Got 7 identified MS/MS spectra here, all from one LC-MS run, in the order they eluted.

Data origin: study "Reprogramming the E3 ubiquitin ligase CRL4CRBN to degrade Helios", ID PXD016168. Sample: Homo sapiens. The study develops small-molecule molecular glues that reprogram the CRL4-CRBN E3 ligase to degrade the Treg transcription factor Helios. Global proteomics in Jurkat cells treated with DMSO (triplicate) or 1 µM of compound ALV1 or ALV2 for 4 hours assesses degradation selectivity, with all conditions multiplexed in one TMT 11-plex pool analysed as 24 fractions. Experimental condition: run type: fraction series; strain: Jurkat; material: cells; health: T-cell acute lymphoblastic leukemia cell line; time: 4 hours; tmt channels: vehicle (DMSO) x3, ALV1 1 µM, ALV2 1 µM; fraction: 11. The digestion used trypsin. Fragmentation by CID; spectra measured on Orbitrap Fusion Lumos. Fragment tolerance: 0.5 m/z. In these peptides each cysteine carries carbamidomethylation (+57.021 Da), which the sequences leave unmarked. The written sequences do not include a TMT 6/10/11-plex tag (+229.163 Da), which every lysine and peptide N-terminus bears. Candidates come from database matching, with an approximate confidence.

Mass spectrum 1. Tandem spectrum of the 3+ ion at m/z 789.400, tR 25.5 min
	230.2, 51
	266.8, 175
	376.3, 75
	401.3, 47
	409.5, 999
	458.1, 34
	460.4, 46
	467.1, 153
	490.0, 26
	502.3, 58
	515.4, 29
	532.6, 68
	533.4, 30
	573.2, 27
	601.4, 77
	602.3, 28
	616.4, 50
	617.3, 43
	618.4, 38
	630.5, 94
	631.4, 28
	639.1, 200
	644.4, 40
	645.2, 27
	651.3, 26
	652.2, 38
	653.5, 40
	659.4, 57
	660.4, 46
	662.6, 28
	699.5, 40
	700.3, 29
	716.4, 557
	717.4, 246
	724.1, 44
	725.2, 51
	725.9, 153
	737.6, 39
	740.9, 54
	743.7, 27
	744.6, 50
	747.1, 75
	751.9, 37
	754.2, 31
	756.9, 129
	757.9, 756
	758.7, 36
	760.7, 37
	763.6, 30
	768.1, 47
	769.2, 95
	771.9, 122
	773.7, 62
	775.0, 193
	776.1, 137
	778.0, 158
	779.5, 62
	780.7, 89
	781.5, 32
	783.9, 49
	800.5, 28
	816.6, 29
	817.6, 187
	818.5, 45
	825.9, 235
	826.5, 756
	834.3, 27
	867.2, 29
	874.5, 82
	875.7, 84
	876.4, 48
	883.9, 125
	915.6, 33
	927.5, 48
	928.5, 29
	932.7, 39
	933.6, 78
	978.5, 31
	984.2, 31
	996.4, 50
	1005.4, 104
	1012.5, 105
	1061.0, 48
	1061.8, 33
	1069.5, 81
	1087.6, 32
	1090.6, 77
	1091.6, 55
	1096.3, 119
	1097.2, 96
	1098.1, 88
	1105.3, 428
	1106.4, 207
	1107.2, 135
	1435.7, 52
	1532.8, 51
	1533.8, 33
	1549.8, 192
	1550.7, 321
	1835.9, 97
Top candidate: NGTVDGTSENTEDGLDRK [almost certain]
Explained peaks:
266.8 → y2++
376.3 → y1+
401.3 → b2+
409.5 → y5++
467.1 → y6++
502.3 → b3+
515.4 → y2-NH3+
532.6 → y2+
533.4 → y2+ iso1
601.4 → b4+
602.3 → b4+ iso1
639.1 → y9++
653.5 → b11++
699.5 → b5-NH3+
716.4 → b5+
717.4 → b5+ iso1
747.1 → y11++
760.7 → y4+
800.5 → y5-NH3+
817.6 → y5+
818.5 → y5+ iso1
825.9 → y13++
874.5 → b7+
883.9 → y14++
915.6 → y6-NH3+
932.7 → y6+
1012.5 → y17++
1090.6 → b9+
1091.6 → b9+ iso1
1549.8 → b13+

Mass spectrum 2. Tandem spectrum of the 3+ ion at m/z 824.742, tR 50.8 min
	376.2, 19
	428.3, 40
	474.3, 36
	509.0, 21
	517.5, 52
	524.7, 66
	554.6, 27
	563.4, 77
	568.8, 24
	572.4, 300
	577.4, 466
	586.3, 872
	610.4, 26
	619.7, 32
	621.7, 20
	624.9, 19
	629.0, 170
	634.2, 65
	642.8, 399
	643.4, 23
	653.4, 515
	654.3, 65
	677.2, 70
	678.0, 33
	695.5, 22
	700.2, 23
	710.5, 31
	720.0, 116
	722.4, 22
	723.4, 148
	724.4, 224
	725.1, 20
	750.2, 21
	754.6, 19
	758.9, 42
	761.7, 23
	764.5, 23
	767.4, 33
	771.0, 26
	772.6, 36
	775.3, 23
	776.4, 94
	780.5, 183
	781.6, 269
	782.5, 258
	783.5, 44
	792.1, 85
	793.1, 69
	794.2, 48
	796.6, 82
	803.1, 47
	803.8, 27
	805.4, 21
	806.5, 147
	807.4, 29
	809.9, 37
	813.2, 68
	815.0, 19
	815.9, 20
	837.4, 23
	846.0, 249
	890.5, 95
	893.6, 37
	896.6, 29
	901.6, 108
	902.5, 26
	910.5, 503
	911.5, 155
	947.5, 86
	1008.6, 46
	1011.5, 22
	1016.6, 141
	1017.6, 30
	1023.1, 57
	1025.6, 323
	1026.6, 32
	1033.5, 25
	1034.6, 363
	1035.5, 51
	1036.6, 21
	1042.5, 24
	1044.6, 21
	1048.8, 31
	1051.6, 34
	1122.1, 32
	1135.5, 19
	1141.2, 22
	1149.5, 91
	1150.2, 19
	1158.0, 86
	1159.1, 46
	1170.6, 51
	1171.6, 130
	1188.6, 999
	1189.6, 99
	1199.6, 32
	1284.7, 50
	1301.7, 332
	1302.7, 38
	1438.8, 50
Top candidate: SSLCVNGSHIYNEEPQGPVR [almost certain]
Explained peaks:
428.3 → y4+
517.5 → b3+
586.3 → b9++
642.8 → b10++
653.4 → y6+
654.3 → y6+ iso1
720.0 → y12++
724.4 → b11++
764.5 → y7-H2O+
776.4 → b5+
781.6 → b12++
782.5 → y7+
783.5 → y7+ iso1
792.1 → y14++
846.0 → b13++
890.5 → b6+
901.6 → b14-H2O++
910.5 → b14++
911.5 → y8+
947.5 → b7+
1008.6 → y9-NH3+
1016.6 → b8-H2O+
1023.1 → b16++
1025.6 → y9+
1026.6 → y9+ iso1
1034.6 → b8+
1035.5 → b8+ iso1
1051.6 → b17++
1149.5 → b19++
1171.6 → b9+
1188.6 → y10+
1189.6 → y10+ iso1
1284.7 → b10+
1301.7 → y11+
1302.7 → y11+ iso1
1438.8 → y12+

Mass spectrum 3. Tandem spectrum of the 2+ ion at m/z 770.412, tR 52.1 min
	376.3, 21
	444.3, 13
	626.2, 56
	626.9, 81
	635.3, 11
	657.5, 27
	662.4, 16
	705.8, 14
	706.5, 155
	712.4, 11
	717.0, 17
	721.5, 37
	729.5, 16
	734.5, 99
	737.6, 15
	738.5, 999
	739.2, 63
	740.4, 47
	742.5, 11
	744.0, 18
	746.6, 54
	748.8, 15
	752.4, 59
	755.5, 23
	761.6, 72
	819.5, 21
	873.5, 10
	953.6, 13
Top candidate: DVVM[+15.9949]EPTM[+15.9949]K [highly likely]
Explained peaks:
376.3 → y1+
721.5 → y4+
761.6 → p-H2O++
819.5 → b5+

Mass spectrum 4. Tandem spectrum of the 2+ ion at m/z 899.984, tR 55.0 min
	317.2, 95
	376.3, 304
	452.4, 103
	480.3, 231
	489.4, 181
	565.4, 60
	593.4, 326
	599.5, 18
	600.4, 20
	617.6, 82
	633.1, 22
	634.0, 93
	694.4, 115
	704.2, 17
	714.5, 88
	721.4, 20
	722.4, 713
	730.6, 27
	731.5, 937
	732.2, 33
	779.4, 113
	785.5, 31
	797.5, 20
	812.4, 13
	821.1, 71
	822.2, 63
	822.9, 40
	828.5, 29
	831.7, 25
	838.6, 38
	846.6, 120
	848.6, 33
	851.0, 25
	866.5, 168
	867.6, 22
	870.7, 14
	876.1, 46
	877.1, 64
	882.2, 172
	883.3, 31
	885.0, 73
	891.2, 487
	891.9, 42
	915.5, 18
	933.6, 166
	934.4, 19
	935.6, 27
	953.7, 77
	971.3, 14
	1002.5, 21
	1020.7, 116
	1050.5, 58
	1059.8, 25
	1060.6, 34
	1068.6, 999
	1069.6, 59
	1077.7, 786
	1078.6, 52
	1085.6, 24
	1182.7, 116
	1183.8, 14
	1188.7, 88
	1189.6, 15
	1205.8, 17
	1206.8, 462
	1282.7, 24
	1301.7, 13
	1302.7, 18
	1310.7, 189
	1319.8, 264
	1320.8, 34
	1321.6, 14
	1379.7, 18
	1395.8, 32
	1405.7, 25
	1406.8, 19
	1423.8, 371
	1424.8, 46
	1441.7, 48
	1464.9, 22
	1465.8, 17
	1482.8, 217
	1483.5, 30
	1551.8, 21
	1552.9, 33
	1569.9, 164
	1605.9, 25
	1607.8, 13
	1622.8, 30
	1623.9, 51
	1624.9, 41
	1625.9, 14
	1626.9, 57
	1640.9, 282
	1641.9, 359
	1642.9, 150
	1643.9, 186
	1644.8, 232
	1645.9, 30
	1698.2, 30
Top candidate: SYLEGSSDNQLK [almost certain]
Explained peaks:
317.2 → b1+
376.3 → y1+
452.4 → a2+
480.3 → b2+
489.4 → y2+
565.4 → a3+
593.4 → b3+
599.5 → y3-H2O+
617.6 → y3+
694.4 → a4+
714.5 → y4-NH3+
722.4 → b4+
731.5 → y4+
779.4 → b5+
828.5 → y5-H2O+
838.6 → a6+
846.6 → y5+
848.6 → b6-H2O+
866.5 → b6+
867.6 → b6+ iso1
891.2 → p-H2O++
915.5 → y6-H2O+
933.6 → y6+
934.4 → y6+ iso1
935.6 → b7-H2O+
953.7 → b7+
1002.5 → y7-H2O+
1020.7 → y7+
1050.5 → b8-H2O+
1059.8 → y8-H2O+
1060.6 → y8-NH3+
1068.6 → b8+
1069.6 → b8+ iso1
1077.7 → y8+
1078.6 → y8+ iso1
1182.7 → b9+
1183.8 → b9+ iso1
1188.7 → y9-H2O+
1206.8 → y9+
1282.7 → a10+
1310.7 → b10+
1319.8 → y10+
1320.8 → y10+ iso1
1395.8 → a11+
1405.7 → b11-H2O+
1423.8 → b11+
1424.8 → b11+ iso1
1464.9 → y11-H2O+
1482.8 → y11+

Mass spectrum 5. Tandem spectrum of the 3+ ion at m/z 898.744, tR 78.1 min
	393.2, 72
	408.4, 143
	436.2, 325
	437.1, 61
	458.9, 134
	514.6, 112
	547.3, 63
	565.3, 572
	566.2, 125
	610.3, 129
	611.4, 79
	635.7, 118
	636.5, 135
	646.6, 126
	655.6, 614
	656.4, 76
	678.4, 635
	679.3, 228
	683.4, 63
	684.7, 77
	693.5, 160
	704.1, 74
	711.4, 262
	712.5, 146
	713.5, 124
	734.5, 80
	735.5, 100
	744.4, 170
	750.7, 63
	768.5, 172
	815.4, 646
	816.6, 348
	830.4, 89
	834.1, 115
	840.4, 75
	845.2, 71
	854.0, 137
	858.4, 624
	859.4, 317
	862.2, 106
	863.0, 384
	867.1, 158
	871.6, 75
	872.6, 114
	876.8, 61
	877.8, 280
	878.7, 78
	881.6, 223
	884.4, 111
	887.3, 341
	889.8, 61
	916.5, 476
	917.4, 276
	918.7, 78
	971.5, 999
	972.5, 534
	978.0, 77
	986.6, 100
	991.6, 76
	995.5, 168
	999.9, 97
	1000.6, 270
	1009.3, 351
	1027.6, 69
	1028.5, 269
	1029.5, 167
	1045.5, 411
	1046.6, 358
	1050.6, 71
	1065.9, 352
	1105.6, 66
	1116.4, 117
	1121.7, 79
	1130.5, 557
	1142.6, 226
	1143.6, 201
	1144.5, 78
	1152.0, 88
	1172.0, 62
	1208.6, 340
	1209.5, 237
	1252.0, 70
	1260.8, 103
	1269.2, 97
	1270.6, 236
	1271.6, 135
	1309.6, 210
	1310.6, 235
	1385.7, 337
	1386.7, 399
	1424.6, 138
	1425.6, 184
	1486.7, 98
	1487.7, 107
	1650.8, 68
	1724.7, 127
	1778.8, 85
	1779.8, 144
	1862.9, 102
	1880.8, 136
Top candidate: YGCTFIGNQDTYETHLETCR [almost certain]
Explained peaks:
393.2 → b1+
408.4 → y6++
436.2 → y3+
437.1 → y3+ iso1
458.9 → y7++
547.3 → y4-H2O+
565.3 → y4+
566.2 → y4+ iso1
610.3 → b3+
646.6 → y10-H2O++
655.6 → y10++
678.4 → y5+
679.3 → y5+ iso1
683.4 → a4+
693.5 → b10++
711.4 → b4+
712.5 → b4+ iso1
815.4 → y6+
816.6 → y6+ iso1
830.4 → a5+
834.1 → y13++
840.4 → b5-H2O+
858.4 → b5+
859.4 → b5+ iso1
862.2 → y14++
889.8 → b13++
916.5 → y7+
917.4 → y7+ iso1
971.5 → b6+
972.5 → b6+ iso1
1009.3 → b15++
1027.6 → y8-H2O+
1028.5 → b7+
1029.5 → b7+ iso1
1045.5 → y8+
1065.9 → b16++
1130.5 → b17++
1142.6 → b8+
1143.6 → b8+ iso1
1208.6 → y9+
1209.5 → y9+ iso1
1260.8 → b19++
1270.6 → b9+
1271.6 → b9+ iso1
1309.6 → y10+
1385.7 → b10+
1424.6 → y11+
1486.7 → b11+
1487.7 → b11+ iso1
1778.8 → b13+
1862.9 → b14-NH3+

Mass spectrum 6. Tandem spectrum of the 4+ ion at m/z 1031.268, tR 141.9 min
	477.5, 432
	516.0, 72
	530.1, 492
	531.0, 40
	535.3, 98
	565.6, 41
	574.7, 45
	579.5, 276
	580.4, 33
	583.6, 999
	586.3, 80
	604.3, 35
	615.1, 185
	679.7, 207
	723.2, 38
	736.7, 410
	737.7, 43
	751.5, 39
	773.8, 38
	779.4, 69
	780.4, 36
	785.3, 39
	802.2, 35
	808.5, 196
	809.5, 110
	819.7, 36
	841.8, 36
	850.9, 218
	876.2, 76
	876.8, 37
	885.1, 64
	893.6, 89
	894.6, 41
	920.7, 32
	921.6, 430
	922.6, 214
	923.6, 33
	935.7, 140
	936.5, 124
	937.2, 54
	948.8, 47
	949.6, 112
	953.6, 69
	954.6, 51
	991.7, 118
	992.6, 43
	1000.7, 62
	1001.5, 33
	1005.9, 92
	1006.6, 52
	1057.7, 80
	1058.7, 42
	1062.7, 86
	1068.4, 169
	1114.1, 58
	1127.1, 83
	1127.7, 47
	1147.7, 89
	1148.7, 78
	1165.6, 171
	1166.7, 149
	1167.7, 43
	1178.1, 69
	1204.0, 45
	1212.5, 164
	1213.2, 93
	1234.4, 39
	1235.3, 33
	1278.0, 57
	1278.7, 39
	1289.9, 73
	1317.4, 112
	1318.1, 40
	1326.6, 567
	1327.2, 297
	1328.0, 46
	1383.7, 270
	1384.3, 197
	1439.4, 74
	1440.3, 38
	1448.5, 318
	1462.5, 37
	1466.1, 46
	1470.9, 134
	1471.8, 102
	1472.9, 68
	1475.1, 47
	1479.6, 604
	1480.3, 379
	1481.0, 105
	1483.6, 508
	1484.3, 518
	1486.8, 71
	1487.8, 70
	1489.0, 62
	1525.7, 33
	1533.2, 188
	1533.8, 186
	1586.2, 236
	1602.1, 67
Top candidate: SEGTFGIHVAENPSIQLLEGNPGPPADPDGGPRPQADR [almost certain]
Explained peaks:
477.5 → y9++
530.1 → b8++
579.5 → b9++
583.6 → y11++
586.3 → y5+
604.3 → b4+
615.1 → b10++
679.7 → b11++
736.7 → b12++
751.5 → b5+
808.5 → b6+
809.5 → b6+ iso1
893.6 → a7+
921.6 → b7+
922.6 → b7+ iso1
953.6 → y9+
954.6 → y9+ iso1
991.7 → y20-H2O++
1000.7 → y20++
1005.9 → b17++
1068.4 → y10+
1127.1 → b19++
1147.7 → y11-H2O+
1165.6 → y11+
1166.7 → y11+ iso1
1212.5 → b21++
1234.4 → y24++
1326.6 → y26++
1383.7 → y27++
1479.6 → b27++
1483.6 → y29++
1533.2 → y30++

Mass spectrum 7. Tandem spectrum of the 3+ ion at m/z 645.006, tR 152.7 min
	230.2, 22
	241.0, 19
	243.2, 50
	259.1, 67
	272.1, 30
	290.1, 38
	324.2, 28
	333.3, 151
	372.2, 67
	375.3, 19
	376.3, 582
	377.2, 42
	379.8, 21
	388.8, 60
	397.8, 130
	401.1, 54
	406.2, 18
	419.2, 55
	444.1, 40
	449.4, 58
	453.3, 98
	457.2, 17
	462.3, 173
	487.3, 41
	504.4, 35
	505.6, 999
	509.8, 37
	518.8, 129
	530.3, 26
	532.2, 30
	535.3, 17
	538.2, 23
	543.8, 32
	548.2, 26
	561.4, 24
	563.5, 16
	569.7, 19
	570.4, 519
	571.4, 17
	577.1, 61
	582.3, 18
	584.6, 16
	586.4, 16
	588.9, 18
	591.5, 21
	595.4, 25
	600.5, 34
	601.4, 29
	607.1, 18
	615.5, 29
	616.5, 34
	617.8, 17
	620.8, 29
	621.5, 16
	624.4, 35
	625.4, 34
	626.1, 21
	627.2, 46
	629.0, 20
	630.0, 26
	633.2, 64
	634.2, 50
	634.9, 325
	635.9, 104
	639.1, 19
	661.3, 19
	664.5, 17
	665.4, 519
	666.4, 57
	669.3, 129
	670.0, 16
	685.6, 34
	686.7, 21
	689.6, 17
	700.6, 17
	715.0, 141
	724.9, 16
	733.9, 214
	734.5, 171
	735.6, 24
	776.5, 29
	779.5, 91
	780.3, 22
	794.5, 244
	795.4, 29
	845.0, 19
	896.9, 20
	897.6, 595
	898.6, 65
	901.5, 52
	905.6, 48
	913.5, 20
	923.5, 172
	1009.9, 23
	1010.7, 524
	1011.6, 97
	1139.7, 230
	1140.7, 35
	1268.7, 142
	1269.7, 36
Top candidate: LYDLYIEECEK [almost certain]
Explained peaks:
333.3 → y3++
376.3 → y1+
377.2 → y1+ iso1
397.8 → y4++
449.4 → b5++
453.3 → y5-H2O++
462.3 → y5++
505.6 → y2+ or b6++
518.8 → y6++
570.4 → b7++
600.5 → y7++
634.9 → b8++
665.4 → y3+
666.4 → y3+ iso1
715.0 → b9++
734.5 → b4+
735.6 → b4+ iso1
776.5 → y4-H2O+
779.5 → b10++
794.5 → y4+
795.4 → y4+ iso1
897.6 → b5+
898.6 → b5+ iso1
923.5 → y5+
1010.7 → b6+
1011.6 → b6+ iso1
1139.7 → b7+
1140.7 → b7+ iso1
1268.7 → b8+
1269.7 → b8+ iso1